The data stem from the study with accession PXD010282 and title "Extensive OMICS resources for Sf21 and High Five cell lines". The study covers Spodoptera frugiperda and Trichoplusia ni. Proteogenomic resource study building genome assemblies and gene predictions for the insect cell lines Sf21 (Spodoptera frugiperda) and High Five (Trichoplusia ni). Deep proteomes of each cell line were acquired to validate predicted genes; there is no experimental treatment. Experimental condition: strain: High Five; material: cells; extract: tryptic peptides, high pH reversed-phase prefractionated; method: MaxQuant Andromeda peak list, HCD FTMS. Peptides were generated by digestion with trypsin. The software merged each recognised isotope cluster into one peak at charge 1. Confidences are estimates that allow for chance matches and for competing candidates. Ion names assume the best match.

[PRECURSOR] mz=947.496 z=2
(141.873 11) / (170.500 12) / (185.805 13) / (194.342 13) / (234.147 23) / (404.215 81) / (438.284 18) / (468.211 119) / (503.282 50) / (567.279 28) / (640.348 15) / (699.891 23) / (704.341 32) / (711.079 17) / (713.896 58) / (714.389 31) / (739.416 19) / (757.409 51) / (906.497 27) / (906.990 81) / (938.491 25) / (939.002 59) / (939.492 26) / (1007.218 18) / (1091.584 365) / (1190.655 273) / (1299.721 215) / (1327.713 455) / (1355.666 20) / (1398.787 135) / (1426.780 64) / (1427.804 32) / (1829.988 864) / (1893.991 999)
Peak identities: y2 = 234.147, y4 = 468.211, y5 = 567.279, y6 = 704.341, b4 = 438.284, b10 = 1091.584, b11 = 1190.655, b12 = 1327.713, b13 = 1426.780, b13(2+) = 713.896, b14(2+) = 757.409, y4-CH4SO = 404.215, y5-CH4SO = 503.282, y7-CH4SO = 739.416, a12 = 1299.721, a13 = 1398.787, prec-H2O(2+) = 938.491, prec = 1893.991
Best hit: APIRPDLVNDVHVSM(+15.99)SK - 90%
Intensity explained: 70% | Cleavages seen: 7 of 16 | Observed mass: 1892.977 Da | Order not fixed by the main ion series: A1-R4, P5-D10, S16-K17